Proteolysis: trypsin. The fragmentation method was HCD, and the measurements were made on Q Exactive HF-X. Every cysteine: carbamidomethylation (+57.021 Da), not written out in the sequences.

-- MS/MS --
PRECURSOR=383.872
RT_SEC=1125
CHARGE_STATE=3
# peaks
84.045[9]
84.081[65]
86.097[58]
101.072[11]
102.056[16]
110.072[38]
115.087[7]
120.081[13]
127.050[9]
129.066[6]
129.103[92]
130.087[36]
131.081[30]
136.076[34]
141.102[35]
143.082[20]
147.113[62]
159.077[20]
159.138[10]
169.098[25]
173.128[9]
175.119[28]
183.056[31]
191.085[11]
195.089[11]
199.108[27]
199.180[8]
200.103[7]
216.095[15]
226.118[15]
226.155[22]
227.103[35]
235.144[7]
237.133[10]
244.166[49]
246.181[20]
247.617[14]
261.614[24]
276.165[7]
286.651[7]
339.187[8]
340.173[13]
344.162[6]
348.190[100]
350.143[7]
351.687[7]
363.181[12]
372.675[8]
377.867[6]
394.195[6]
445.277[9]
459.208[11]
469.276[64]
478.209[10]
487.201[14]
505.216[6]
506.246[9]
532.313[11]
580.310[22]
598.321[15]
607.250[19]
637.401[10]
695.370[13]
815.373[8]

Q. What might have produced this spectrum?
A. ETHHISGAAVK
Certainty: 0.99

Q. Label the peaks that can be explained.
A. imm E-H2O 84.045, imm K-NH3 84.081, imm L/I 86.097, a1 102.056, imm H 110.072, y1-H2O 129.103, y1-NH3 130.087, y1 147.113, GAA internal 200.103, y2 246.181, b6-H2O++ 344.162, b3-H2O 350.143, b7-H2O++ 372.675, prec-H2O+++ 377.867, y5 445.277, b4-H2O 487.201, b4 505.216, y6 532.313, b8-H2O 815.373

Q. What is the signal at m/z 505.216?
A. The peak at m/z 505.216 is assigned to b4, which represents the first 4 residues (ETHH), charge 1+.

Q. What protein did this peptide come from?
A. Argininosuccinate lyase (ASL, D8LTB1), residues 393 to 403.

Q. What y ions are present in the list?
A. y1, y2, y5 and y6.

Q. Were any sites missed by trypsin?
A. No, none.